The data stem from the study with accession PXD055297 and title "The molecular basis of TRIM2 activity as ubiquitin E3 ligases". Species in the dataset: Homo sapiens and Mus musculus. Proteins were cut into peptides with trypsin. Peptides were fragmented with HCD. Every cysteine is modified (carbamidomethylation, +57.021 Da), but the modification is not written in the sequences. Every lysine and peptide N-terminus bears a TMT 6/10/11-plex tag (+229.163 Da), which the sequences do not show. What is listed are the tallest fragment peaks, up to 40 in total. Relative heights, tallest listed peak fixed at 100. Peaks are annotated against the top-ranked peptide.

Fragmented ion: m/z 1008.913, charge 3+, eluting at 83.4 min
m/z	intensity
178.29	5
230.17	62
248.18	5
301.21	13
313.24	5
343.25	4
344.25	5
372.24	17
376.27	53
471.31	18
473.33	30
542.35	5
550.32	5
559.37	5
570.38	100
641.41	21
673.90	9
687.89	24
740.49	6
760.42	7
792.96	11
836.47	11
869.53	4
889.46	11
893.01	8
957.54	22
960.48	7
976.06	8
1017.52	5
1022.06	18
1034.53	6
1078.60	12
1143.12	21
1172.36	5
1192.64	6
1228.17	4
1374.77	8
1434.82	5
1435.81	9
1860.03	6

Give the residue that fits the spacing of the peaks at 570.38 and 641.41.
The two peaks differ by 71.03; this matches alanine (A), residue mass 71.04.

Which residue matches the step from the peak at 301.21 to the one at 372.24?
Subtraction gives 71.03, which matches the residue mass of alanine (A) (71.04).

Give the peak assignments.
* 376.27 = y_1 +K
* 473.33 = y_2 +P
* 570.38 = y_3 +P
* 641.41 = y_4 +A
* 740.49 = y_5 +V
* 869.53 = y_6 +E
* 301.21 = b_1 +A
* 372.24 = b_2 +A
* 471.31 = b_3 +V
* 542.35 = b_4 +A
* 760.42 = b_5 +W[Dioxidation]
* 889.46 = b_6 +E
* 960.48 = b_7 +A
* 1017.52 = b_8 +G
* 1374.77 = b_9 +K
* 687.89 = b_9++
* 792.96 = b_11++ +PL
* 836.47 = b_12++ +S
* 893.01 = b_13++ +I
* 957.54 = b_14++ +E
* 1022.06 = b_15++ +E
* 1078.60 = b_16++ +I
* 1143.12 = b_17++ +E
* 1228.17 = b_19++ +VA
* 344.25 = a_2
* 230.17 = tag ion

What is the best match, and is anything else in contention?
AAVAW[Dioxidation]EAGKPLSIEEIEVAPPK, probability 90%

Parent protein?
Alcohol dehydrogenase class-3 (ADH5, P11766, Homo sapiens), residues 10 to 31; the same sequence is also encoded elsewhere (other genes: 1).

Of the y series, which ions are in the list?
y1, y2, y3, y4, y5 and y6.

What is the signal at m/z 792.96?
The m/z 792.96 peak is b_11++, meaning the first 11 residues (AAVAWEAGKPL), charge 2+.

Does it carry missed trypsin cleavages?
It has none.